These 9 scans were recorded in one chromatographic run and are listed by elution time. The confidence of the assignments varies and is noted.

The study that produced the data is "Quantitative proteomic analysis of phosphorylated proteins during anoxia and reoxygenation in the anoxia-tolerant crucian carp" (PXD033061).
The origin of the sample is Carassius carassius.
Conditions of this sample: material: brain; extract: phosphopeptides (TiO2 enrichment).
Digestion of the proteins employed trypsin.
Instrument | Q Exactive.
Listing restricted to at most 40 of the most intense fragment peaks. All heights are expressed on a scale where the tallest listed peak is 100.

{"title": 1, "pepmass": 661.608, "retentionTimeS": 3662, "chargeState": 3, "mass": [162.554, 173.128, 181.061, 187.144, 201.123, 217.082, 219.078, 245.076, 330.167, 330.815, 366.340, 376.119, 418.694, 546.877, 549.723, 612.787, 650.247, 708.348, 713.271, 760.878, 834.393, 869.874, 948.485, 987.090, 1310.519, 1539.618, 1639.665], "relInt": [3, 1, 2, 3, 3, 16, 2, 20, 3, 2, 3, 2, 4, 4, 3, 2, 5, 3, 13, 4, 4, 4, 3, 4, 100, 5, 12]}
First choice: DEVTIDPDC[+57.0215]DDC[+57.0215]SWKK
Reliability: 90%
Fragment annotation: 708.348 is y5 | 549.723 is y8++ | 1310.519 is y10 | 713.271 is y11++ | 1639.665 is y13 | 869.874 is y14++ | 245.076 is b2 | 217.082 is a2 | 173.128 is int(VT-CO) | 201.123 is int(VT) | 330.167 is int(EVT)

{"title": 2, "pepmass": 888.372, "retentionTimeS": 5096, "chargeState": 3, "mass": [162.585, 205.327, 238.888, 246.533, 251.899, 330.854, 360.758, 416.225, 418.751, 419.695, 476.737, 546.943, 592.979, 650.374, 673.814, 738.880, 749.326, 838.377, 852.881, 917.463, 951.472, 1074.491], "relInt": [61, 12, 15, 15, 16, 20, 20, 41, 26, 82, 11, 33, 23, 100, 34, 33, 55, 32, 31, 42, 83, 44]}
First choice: ARTDHGAEIVY[+79.9663]QS[+79.9663]PDISMDGSPR with an M+1 precursor
Reliability: 60%
Fragment annotation: 416.225 is y4 | 749.326 is y7 | 1074.491 is y10 | 838.377 is b8 | 419.695 is b8++ | 951.472 is b9

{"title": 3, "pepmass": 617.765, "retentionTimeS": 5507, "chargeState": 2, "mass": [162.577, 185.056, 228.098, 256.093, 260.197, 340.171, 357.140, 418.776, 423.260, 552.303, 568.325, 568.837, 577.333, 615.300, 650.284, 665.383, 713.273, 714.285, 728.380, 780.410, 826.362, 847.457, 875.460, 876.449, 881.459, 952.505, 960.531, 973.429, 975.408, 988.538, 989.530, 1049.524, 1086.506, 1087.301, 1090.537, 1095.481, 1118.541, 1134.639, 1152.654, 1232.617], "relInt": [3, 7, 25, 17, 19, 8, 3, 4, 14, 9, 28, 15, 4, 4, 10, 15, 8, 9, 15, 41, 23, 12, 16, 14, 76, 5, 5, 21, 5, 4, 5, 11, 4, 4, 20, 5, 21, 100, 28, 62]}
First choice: DS[+79.9663]ATDLEYLK
Reliability: 99%
Fragment annotation: 260.197 is y2 | 423.260 is y3 | 552.303 is y4 | 665.383 is y5 | 780.410 is y6 | 881.459 is y7 | 952.505 is y8 | 185.056 is b2-H3PO4 | 256.093 is b3-H3PO4 | 357.140 is b4-H3PO4 | 714.285 is b7-H3PO4

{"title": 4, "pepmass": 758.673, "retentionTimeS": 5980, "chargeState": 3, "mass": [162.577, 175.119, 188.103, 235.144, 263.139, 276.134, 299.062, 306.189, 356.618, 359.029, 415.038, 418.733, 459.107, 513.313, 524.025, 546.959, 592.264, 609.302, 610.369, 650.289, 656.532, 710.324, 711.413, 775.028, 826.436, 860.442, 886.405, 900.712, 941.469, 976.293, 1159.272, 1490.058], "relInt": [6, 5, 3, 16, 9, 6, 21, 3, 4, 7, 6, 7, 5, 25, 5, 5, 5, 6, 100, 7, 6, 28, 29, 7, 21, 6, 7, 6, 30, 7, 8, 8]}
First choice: YVFQAGQS[+79.9663]SGEVDDTPPQIR
Reliability: 45%
Other possibilities: YVFQAGQSS[+79.9663]GEVDDTPPQIR - 45%
The fragments leave the site open.
Fragment annotation, taking the likeliest candidate: 175.119 is y1 | 513.313 is y4 | 610.369 is y5 | 711.413 is y6 | 826.436 is y7 | 941.469 is y8 | 263.139 is b2 | 609.302 is b5 | 235.144 is a2 | 276.134 is int(FQ)

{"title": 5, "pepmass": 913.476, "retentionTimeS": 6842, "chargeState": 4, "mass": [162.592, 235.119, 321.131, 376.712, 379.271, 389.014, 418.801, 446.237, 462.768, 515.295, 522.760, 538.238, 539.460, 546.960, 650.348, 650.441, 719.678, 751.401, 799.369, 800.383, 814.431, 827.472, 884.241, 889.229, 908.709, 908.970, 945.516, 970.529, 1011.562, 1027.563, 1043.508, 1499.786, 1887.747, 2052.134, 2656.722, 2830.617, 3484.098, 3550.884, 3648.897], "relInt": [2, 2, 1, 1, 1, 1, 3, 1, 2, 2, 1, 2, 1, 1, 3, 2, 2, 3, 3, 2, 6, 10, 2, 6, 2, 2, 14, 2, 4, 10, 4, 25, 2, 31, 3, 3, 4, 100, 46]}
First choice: RYPLTPVPSPPSTPHPTLIPPLSC[+57.0215]PPHVGS[+79.9663]LTR with an M+2 precursor
Reliability: 40%
Other possibilities: RYPLTPVPSPPSTPHPTLIPPLSC[+57.0215]PPHVGSLT[+79.9663]R with an M+2 precursor - 20%
The fragments leave the site open.
Fragment annotation, taking the likeliest candidate: 1043.508 is y9 | 799.369 is y14++ | 827.472 is b7 | 462.768 is b8++ | 1011.562 is b9 | 814.431 is b15++ | 2052.134 is b19 | 538.238 is y4-H2O | 515.295 is y5-H3PO4 | 945.516 is y9-H3PO4 | 1499.786 is y14-H3PO4 | 908.709 is p-NH3++++

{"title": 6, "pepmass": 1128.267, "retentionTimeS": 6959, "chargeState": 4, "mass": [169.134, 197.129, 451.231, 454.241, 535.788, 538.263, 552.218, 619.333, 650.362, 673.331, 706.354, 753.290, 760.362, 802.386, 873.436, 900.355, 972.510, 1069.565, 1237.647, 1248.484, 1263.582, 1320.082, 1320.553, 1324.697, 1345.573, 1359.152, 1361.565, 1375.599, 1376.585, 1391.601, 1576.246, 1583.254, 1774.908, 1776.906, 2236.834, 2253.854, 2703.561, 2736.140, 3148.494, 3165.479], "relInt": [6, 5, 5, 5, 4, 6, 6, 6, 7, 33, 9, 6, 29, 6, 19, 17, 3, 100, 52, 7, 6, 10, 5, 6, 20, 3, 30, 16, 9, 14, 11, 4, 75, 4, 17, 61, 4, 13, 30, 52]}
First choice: RLS[+79.9663]DSNFM[+15.9949]SNLPN[+0.9840]GYMSDLQRPDPPQQSPAPVLSPGSQER
Reliability: 85%
Fragment annotation: 673.331 is y6 | 760.362 is y7 | 873.436 is y8 | 972.510 is y9 | 1069.565 is y10 | 1237.647 is y12 | 619.333 is y12++ | 1324.697 is y13 | 1774.908 is y17 | 1359.152 is y25++ | 552.218 is b4 | 753.290 is b6 | 900.355 is b7 | 1248.484 is b10 | 1361.565 is b11 | 2736.140 is b23 | 454.241 is b4-H3PO4 | 802.386 is b7-H3PO4 | 1263.582 is b11-H3PO4 | 169.134 is int(PV-CO) | 197.129 is int(PV) | 451.231 is int(PPQQ) | 538.263 is int(PPQQS)

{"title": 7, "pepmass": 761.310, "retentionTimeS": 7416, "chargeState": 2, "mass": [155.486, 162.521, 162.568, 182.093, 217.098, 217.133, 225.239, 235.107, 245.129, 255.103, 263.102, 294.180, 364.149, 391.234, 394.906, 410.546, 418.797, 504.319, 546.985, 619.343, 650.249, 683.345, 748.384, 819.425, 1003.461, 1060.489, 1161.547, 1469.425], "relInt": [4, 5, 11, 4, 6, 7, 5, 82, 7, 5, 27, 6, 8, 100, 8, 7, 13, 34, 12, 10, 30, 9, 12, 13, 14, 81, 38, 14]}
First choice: DFTGS[+79.9663]DAEDLPFK
Reliability: 99%
Fragment annotation: 294.180 is y2 | 391.234 is y3 | 504.319 is y4 | 619.343 is y5 | 748.384 is y6 | 819.425 is y7 | 263.102 is b2 | 364.149 is b3 | 1003.461 is y9-H3PO4 | 1060.489 is y10-H3PO4 | 1161.547 is y11-H3PO4 | 235.107 is a2 | 217.133 is int(PF-CO) | 245.129 is int(PF)

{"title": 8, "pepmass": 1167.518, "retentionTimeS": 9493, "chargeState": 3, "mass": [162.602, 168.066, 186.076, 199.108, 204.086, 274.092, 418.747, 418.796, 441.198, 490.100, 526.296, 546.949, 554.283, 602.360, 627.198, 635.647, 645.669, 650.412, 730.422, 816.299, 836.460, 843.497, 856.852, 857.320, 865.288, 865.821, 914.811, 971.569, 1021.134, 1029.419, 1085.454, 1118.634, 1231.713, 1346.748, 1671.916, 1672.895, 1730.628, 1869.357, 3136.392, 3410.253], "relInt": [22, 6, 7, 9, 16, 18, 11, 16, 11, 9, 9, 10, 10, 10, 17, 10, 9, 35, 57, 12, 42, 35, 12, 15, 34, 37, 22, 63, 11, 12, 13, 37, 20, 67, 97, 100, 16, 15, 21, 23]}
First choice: KTS[+79.9663]DDGGES[+79.9663]PDHDVEVPEVDLFQLQVNTLR with an M+1 precursor
Reliability: 50%
Other possibilities: KT[+79.9663]SDDGGES[+79.9663]PDHDVEVPEVDLFQLQVNTLR with an M+1 precursor - 35%
The fragments leave the site open.
Fragment annotation, taking the likeliest candidate: 602.360 is y5 | 730.422 is y6 | 843.497 is y7 | 971.569 is y8 | 1118.634 is y9 | 1231.713 is y10 | 1346.748 is y11 | 1671.916 is y14 | 836.460 is y14++ | 627.198 is b5 | 865.288 is b15++ | 914.811 is b16++ | 816.299 is b15-H3PO4++ | 1730.628 is b16-H3PO4 | 865.821 is b16-H3PO4++ | 441.198 is int(PEVD) | 554.283 is int(PEVDL)

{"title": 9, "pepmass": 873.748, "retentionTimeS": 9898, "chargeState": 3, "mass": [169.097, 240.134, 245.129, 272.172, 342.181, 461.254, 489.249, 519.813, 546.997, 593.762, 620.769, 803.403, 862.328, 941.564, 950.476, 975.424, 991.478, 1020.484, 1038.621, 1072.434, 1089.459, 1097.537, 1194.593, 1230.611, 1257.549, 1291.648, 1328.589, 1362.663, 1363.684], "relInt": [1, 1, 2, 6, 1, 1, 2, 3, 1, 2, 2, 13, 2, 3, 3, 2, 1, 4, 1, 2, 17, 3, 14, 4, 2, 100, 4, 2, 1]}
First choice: LPSPQN[+0.9840]S[+79.9663]GLNPAAPPFFPSFAEPR
Reliability: 55%
Other possibilities: LPSPQNS[+79.9663]GLN[+0.9840]PAAPPFFPSFAEPR - 20%; LPSPQ[+0.9840]NS[+79.9663]GLNPAAPPFFPSFAEPR - 15%
Fragment annotation, taking the likeliest candidate: 272.172 is y2 | 803.403 is y7 | 950.476 is y8 | 1097.537 is y9 | 1194.593 is y10 | 1291.648 is y11 | 1362.663 is y12 | 862.328 is b8 | 975.424 is b9 | 1089.459 is b10 | 1257.549 is b12 | 1328.589 is b13 | 1072.434 is b10-NH3 | 1230.611 is b13-H3PO4 | 169.097 is int(PA) | 240.134 is int(PAA) | 245.129 is int(PF) | 342.181 is int(PPF) | 489.249 is int(PPFF)